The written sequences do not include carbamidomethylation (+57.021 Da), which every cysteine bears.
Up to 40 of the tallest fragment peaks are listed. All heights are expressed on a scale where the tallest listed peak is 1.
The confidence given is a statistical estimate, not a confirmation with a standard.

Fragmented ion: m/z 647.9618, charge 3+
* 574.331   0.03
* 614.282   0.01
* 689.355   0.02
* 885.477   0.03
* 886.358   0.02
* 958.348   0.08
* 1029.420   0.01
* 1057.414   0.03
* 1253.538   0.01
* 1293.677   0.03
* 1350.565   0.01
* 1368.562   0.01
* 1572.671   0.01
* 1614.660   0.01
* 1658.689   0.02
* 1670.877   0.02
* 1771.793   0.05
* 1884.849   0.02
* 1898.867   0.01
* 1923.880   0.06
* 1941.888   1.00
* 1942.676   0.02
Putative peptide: GLLSDSMTDVPVDTGVAAR with a calcium ion in place of two protons (+37.947 Da) (unlocalised) - 40%
Labelled peaks: 574.331 (y6), 689.355 (y7), 885.477 (y9), 1658.689 (y16), 1771.793 (y17), 1884.849 (y18), 958.348 (b9), 1057.414 (b10), 1253.538 (b12), 1368.562 (b13), 1350.565 (b13-H2O), 1029.420 (a10), 1941.888 (p)

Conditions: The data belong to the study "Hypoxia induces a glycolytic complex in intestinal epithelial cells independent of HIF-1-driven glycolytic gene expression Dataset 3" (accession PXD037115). The sample derives from Homo sapiens. Sample conditions: strain: Caco-2; material: cells. Proteins were subjected to digestion with trypsin. Instrument: Q Exactive. Peaks come from MaxQuant's processed lists, in which most multiply charged fragments are given as 1+.